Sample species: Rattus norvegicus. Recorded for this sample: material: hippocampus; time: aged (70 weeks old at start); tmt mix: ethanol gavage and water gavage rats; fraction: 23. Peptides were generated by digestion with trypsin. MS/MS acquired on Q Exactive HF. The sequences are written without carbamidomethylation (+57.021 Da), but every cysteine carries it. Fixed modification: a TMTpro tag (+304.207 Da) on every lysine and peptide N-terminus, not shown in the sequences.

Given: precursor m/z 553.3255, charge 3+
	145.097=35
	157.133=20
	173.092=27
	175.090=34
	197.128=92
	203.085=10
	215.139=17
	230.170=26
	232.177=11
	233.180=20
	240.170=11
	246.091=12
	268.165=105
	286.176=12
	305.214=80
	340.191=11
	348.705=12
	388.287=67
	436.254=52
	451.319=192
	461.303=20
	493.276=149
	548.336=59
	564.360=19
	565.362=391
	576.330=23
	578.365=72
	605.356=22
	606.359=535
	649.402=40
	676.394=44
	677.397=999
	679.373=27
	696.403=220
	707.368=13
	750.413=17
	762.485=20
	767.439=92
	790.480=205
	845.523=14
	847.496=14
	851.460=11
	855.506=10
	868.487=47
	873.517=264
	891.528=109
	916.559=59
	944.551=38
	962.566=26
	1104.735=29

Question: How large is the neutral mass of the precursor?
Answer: That works out to 1656.955 Da: (m/z − 1.00728) × 3.

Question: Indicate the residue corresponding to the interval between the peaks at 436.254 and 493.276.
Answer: Gap 57.022: glycine (G), residue mass 57.021.

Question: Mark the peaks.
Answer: 145.10: internal TA-28 | 173.09: internal TA | 175.09: internal AM-28 | 197.13: internal LT-18 | 203.09: internal AM | 215.14: internal LT | 246.09: internal MN | 268.17: internal ALT-18 | 286.18: internal ALT | 305.21: whole tag | 340.19: y3-17(2+) | 348.71: y3(2+) | 436.25: b1 | 451.32: y1 | 493.28: b2 | 548.34: y2-17 | 565.36: y2 | 578.37: a3 | 606.36: b3 | 649.40: a4 | 677.40: b4 | 679.37: y3-17 | 696.40: y3 | 750.41: y4-17 | 762.49: a5 | 767.44: y4 | 790.48: b5 | 851.46: y5-17 | 868.49: y5 | 873.52: b6-18 | 891.53: b6 | 944.55: b7-18 | 962.57: b7

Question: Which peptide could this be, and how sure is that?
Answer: MGLALTAMNK - 99%